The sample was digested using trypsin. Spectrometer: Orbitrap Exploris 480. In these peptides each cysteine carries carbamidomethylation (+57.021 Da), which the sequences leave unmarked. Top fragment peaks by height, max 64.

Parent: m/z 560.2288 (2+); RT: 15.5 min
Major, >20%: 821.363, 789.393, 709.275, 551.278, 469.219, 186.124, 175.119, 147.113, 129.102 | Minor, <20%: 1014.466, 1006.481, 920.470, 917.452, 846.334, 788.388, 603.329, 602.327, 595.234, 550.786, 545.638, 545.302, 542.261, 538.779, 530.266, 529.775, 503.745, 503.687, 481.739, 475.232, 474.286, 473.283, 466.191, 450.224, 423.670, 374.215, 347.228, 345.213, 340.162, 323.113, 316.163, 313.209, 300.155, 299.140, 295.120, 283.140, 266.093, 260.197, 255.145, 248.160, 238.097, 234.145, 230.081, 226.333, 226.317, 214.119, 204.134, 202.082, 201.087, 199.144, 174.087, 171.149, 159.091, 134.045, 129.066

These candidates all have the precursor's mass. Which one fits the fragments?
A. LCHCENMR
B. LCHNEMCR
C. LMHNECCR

Option B: LCHNEMCR. Matched b and y ion counts: 5 for A, 7 for B and 2 for C.

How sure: firm
Peak identities:
* 175.12 = y1 +R
* 466.19 = y3 +MC
* 595.23 = y4 +E
* 709.28 = y5 +N
* 846.33 = y6 +H
* 423.67 = y6 2+
* 503.69 = y7 2+ +C
Probably co-isolated: NSQGEEVAQR, 2+, precursor 559.27. Ions: b2 202.08, y3 374.22, y4 473.28, y5 602.33, y7 788.39